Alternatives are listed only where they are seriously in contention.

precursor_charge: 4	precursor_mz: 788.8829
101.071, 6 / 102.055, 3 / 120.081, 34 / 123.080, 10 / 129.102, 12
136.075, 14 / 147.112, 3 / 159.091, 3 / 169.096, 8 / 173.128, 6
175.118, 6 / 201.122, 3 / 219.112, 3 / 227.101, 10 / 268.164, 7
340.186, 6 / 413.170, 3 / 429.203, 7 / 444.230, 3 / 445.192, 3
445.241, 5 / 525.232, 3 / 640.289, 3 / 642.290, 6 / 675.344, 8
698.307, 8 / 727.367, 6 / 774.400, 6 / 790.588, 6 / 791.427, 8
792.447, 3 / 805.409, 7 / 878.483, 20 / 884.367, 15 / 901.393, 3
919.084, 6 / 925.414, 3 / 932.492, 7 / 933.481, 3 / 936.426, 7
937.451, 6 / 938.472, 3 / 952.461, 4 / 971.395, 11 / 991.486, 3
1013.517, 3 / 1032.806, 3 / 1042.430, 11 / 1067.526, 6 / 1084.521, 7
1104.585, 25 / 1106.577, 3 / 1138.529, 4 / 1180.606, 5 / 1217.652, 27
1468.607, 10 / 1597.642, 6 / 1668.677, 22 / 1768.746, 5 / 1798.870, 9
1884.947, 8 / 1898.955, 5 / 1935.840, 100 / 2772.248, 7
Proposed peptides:
1. FRLNFLSPELPAVAEFSTNETM[Oxidation]GHSADR [0.90]
Mods: oxidation on M22
Elemental formula: C138H210N38O45S
Taxon: Mus musculus
Precursor neutral mass: 3151.502 Da
Residues whose order the peaks leave open: F1-S7, P8-E9, P11-V13, F16-M22, G23-D27
Matched peaks:
y18	1935.840
F immonium	120.081
b10	1217.652
b9	1104.585
y15	1668.677
b7	878.483
y13	1468.607
int PE	227.101
int PA	169.096
int PAV	268.164
y1	175.118
y14	1597.642
int LS-CO	173.128
int PEL	340.186
y6	642.290
int FLSP	445.241
int LS	201.122
E immonium	102.055

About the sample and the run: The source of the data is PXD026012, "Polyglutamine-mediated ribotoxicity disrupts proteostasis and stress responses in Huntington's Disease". Organisms in this study: Homo sapiens and Mus musculus. Experimental condition: method: HCD, Orbitrap MS/MS peak list (MaxQuant). enzyme=trypsin. The software merged each recognised isotope cluster into one peak at charge 1.